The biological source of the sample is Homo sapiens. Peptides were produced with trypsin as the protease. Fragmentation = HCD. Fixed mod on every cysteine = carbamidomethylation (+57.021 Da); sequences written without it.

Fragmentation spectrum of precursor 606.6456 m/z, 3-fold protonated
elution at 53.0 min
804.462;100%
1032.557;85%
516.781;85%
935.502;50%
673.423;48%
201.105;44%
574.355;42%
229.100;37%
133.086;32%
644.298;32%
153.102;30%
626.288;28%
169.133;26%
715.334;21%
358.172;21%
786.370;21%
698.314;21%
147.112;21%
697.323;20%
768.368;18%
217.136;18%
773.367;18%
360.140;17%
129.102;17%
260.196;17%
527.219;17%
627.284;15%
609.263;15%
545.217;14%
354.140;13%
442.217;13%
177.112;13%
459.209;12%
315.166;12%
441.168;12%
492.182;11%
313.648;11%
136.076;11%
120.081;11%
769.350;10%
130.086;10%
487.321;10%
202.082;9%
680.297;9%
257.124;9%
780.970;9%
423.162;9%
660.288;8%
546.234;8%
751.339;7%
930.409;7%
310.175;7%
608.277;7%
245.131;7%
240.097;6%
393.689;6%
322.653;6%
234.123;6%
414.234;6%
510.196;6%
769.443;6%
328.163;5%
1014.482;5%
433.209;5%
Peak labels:
147.112 y1
260.196 y2
487.321 y4
574.355 y5
673.423 y6
804.462 y7
935.502 y8
1032.557 y9
516.781 y9++
257.124 b2
644.298 b6
715.334 b7
786.370 b8
129.102 y1-H2O
130.086 y1-NH3
240.097 b2-NH3
354.140 b3-NH3
441.168 b4-NH3
527.219 b5-H2O
626.288 b6-H2O
697.323 b7-H2O
698.314 b7-NH3
768.368 b8-H2O
769.350 b8-NH3
201.105 int. PM-CO
202.082 int. NS
229.100 int. PM
315.166 int. SNI
360.140 int. PMM
414.234 int. VSNI
459.209 int. PMMV
Call: QQNSSVAAPMMVSNILK
Match confidence: 0.99
Theoretical neutral mass: 1816.9175 Da; Bonds covered: 11 of 16; Protein: Mediator of RNA polymerase II transcription subunit 14 (MED14, O60244); Protein positions: 1404-1420; Residues the ladder does not order: N3-V6, N14-I15